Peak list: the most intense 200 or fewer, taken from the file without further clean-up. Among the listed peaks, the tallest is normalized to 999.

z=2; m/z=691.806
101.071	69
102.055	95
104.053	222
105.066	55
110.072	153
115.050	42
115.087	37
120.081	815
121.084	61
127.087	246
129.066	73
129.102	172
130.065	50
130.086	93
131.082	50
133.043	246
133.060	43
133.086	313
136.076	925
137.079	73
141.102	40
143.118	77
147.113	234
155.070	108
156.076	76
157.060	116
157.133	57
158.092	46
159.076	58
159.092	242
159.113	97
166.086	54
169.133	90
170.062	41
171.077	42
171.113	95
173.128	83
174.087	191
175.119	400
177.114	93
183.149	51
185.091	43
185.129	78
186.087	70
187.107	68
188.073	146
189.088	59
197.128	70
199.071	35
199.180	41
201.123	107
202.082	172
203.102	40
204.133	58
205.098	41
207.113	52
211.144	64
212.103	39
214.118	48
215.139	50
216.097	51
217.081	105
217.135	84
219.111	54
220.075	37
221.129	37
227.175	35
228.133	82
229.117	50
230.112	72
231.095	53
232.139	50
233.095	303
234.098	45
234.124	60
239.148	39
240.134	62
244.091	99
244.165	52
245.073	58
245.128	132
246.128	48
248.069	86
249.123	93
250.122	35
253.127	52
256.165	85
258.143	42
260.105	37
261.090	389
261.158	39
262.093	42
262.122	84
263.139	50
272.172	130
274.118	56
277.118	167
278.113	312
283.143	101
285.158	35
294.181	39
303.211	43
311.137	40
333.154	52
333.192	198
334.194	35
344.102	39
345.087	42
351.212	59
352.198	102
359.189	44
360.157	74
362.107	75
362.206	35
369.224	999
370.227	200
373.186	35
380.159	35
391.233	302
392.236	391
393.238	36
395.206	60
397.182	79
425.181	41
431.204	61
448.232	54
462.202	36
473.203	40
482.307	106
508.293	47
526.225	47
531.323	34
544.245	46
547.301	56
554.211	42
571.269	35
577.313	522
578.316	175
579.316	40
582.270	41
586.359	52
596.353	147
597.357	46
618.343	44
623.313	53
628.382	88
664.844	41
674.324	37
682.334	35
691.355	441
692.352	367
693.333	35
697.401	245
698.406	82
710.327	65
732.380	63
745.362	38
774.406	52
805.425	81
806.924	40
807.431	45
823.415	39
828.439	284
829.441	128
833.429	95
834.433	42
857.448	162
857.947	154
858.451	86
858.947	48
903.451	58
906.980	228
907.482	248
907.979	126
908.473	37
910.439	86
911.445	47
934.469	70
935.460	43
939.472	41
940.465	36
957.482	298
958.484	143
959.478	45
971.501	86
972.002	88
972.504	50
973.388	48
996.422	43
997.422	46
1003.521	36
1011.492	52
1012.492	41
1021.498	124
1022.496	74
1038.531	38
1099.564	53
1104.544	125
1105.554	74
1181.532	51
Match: NSC(+57.02)SEIDPFWK
Match confidence: very strong, 99%
Alternative assignments: none
Modifications: carbamidomethylation on C3
Chemical formula: C61H87N15O20S
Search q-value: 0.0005
Neutral mass: 1381.597 Da
Annotated peaks: 102.055 is E immonium, 120.081 is F immonium, 121.084 is F immonium 13C, 129.102 is y1-H2O, 130.086 is y1-NH3, 133.043 is C(cam) immonium, 147.113 is y1, 159.092 is W immonium, 174.087 is a2, 202.082 is b2, 333.192 is y2, 334.194 is y2 13C, 344.102 is b3-H2O, 345.087 is b3-NH3, 577.313 is y4, 578.316 is y4 13C, 579.316 is y4 13C2, 674.324 is y5-H2O, 805.425 is y6, 934.469 is y7, 1021.498 is y8, 1022.496 is y8 13C, 1181.532 is y9
Apparently also in the isolation window: GGYFEMTNLPPR, charge 2, m/z 691.33; its peaks: 115.050 is b2, 175.119 is y1, 272.172 is y2, 278.113 is b3, 369.224 is y3, 425.181 is b4, 482.307 is y4, 596.353 is y5, 697.401 is y6, 828.439 is y7, 957.482 is y8, 1104.544 is y9

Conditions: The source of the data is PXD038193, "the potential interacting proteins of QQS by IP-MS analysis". Material from Arabidopsis thaliana was analysed. Experimental condition: material: anthers; time: flower stage 12-15; genotype: wild type; extract: anti-FLAG immunoprecipitation. The peptides come from proteins digested with trypsin. Measured on LTQ (HCD).